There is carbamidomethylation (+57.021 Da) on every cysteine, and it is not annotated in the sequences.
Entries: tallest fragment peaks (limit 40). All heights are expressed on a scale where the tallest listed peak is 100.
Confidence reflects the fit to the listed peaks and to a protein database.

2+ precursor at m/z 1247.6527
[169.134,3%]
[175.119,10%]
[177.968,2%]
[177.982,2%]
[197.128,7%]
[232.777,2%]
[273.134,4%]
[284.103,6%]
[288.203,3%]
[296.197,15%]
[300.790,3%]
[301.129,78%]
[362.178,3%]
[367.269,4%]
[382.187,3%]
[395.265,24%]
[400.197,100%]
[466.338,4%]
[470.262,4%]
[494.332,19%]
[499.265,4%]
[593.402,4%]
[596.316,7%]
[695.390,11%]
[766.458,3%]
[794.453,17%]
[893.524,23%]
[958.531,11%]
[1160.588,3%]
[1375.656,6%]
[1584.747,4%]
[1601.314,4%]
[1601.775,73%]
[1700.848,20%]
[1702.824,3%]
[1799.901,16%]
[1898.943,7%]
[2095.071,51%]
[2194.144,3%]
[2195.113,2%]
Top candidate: YHVPVVVVPEGSASDTQEQAILR
Assignment confidence: firm, 99%
Modifications: none
Precursor error: +1.8 ppm
Matched intensity: 80%
Organism: Rattus norvegicus
Residues the ladder does not order: Y1-H2, P4-V5, P9-A13, S14-D15, T16-I21
Interpreted peaks: 400.197 (b3); 301.129 (b2); 1601.775 (y15); 395.265 (VPVV internal); 893.524 (b8); 1700.848 (y16); 494.332 (PVVVV internal); 794.453 (b7); 1799.901 (y17); 296.197 (VPV internal); 695.390 (b6); 958.531 (y8); 175.119 (y1); 197.128 (VP internal); 596.316 (b5); 273.134 (a2); 1584.747 (y15-NH3); 382.187 (b3-H2O); 766.458 (a7); 1160.588 (y10); 169.134 (VP-CO internal); 2194.144 (y21); 288.203 (y2)

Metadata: Sample origin: Rattus norvegicus. Recorded for this sample: strain: Sprague-Dawley; material: liver; treatment: disulfiram; dose: 100 mg/kg body weight; medium: standard diet; time: 12 weeks. For digestion, trypsin was used. Fragmentation: HCD; instrument: Q Exactive.